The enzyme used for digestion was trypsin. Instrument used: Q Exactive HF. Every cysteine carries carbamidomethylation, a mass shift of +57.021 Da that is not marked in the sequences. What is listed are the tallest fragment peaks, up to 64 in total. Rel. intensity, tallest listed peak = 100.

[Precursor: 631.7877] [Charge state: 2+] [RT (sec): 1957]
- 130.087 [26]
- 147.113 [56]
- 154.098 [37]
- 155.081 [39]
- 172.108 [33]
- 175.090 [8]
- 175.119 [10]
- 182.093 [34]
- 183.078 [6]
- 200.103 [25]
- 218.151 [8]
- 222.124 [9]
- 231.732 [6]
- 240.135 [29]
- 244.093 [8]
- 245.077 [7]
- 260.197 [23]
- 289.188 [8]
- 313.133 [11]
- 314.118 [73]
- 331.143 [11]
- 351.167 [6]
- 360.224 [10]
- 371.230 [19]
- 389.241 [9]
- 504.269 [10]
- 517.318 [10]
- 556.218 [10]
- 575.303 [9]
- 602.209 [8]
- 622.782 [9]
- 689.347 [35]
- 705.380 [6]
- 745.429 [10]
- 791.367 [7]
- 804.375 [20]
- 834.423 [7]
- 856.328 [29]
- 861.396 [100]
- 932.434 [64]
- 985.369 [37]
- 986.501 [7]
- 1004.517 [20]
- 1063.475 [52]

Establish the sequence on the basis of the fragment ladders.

Precursor at m/z 631.7877 and 2+, hence neutral mass 1261.561 Da.

y-ion ladder, read starting at the C-terminus, from H2O plus a proton (19.018):
y1 147.113: +128.095 = K
y2 260.197: +113.084 = L/I
y3 389.241: +129.044 = E
y4 504.269: +115.028 = D
y5 575.303: +71.034 = A
y6 689.347: +114.044 = N
y7 804.375: +115.028 = D
y8 861.396: +57.021 = G
y9 932.434: +71.038 = A
y10 1063.475: +131.041 = M
Step from the final y ion to the whole peptide (MH+): 199.09 = a gap, perhaps A + Q

Start at 1.007 (a proton) and follow the b series from the N-terminus:
b2 200.103: +199.096 = a gap, perhaps A + Q
b3 331.143: +131.040 = M

Reading, N- to C-terminus: [gap 199.096]MAGDNADELK (unresolved stretches are given as masses). L stands for leucine or isoleucine, which have the same mass.

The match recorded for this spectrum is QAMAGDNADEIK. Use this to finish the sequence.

The gap of 199.096 is QA, calculated 199.096.
The whole peptide comes to 1261.561 Da, against 1261.561 measured.

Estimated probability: 0.99
Identified fragments:
mz,ion
861.396,y8+
314.118,b3-NH3+
932.434,y9+
147.113,y1+
1063.475,y10+
985.369,b10-H2O+
689.347,y6+
182.093,b2-H2O+
172.108,a2+
856.328,b9-H2O+
130.087,y1-NH3+
200.103,b2+
260.197,y2+
804.375,y7+
371.230,y3-H2O+
313.133,b3-H2O+
331.143,b3+
504.269,y4+
556.218,b6-H2O+
389.241,y3+
622.782,p-H2O++
575.303,y5+
244.093,int. AGD
245.077,int. DE
183.078,b2-NH3+